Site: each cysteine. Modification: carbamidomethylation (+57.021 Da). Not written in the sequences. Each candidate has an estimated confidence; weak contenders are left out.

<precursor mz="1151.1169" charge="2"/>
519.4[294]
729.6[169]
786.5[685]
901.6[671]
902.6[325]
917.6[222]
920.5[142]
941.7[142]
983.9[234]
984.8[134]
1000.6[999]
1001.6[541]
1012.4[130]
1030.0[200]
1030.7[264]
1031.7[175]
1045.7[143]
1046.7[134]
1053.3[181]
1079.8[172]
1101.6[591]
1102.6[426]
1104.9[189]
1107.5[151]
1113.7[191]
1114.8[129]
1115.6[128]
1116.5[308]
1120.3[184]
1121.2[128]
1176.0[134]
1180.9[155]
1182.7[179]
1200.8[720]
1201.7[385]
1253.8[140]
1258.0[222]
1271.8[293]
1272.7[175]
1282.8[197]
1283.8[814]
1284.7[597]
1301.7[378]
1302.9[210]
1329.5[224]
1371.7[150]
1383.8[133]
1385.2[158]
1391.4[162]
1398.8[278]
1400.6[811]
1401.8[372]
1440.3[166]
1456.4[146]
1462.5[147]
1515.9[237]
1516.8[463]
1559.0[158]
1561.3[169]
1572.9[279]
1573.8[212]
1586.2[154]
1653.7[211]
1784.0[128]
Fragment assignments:
y5	519.4
y7 +PI	729.6
y8 +G	786.5
y9 +D	901.6
y10 +V	1000.6
y11 +I	1113.7
y12 +S	1200.8
y13 +A	1271.8
b8	917.6
b9 +I	1030.7
b10 +A	1101.6
b12 +SI	1301.7
b14 +VD	1515.9
b15 +G	1572.9
y12-18	1182.7
y13-18	1253.8
b12-18	1283.8
y9 isotope	902.6
y10 isotope	1001.6
b9 isotope	1031.7
b10 isotope	1102.6
y11 isotope	1114.8
y12 isotope	1201.7
y13 isotope	1272.7
b12-18 isotope	1284.7
b15 isotope	1573.8
Putative peptide: VFEEVIAEIASIVDGPISGEVK (prob. 90%)
Modified residues: none; Matched intensity: 57%; Bond coverage: 9 of 21; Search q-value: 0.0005; Precursor neutral mass: 2300.219 Da

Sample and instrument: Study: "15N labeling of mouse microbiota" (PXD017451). Recorded for this sample: organism: Mus musculus gut microbiota; material: stool; treatment: 15N-labelled diet; mixture: labelled sample plus unlabelled day 0 reference. For digestion, trypsin was used. Instrument = LTQ Orbitrap Elite; fragmentation = CID. Fragment tolerance: 0.5 m/z.